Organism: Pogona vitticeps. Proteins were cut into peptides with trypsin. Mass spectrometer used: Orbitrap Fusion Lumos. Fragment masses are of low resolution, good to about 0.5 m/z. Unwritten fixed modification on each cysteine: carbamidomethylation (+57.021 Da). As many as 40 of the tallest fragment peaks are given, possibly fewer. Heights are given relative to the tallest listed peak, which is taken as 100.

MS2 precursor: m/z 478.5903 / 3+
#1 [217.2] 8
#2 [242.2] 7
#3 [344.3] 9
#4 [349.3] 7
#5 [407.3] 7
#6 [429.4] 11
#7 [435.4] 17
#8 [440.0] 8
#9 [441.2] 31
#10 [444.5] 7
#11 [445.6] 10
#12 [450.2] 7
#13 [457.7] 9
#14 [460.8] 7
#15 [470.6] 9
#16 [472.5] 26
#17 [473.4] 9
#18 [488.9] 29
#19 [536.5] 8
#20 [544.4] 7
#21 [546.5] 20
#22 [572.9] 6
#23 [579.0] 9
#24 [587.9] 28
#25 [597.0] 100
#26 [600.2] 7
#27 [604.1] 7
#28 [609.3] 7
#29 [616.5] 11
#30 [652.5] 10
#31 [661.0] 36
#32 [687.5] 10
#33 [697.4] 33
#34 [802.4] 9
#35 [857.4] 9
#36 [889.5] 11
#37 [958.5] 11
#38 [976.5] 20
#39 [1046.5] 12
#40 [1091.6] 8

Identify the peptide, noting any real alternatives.
IKTDSSDALRAEK - very strong

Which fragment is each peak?
597.0  y(11)++
661.0  y(12)++
441.2  y(12)+++ or b(4)-NH3
488.9  y(9)++
587.9  y(11)-H2O++
976.5  y(9)
546.5  y(10)++
889.5  y(8)
616.5  y(5)
958.5  y(9)-H2O
687.5  y(6)
445.6  y(8)++
344.3  y(6)++
802.4  y(7)
1091.6  y(10)
544.4  b(10)++
242.2  b(2)

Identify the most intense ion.
At m/z 597.0 the ion is y(11)++, which denotes the last 11 residues (TDSSDALRAEK), charge 2+.

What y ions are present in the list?
y5, y6, y7, y8, y9, y10, y11 and y12.

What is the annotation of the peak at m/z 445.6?
m/z 445.6 is due to y(8)++, that is, the last 8 residues (SDALRAEK), charge 2+.

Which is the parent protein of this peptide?
Microtubule-associated protein 1A isoform X1 (MAP1A, A0ABM5EWX5), residues 590 to 602.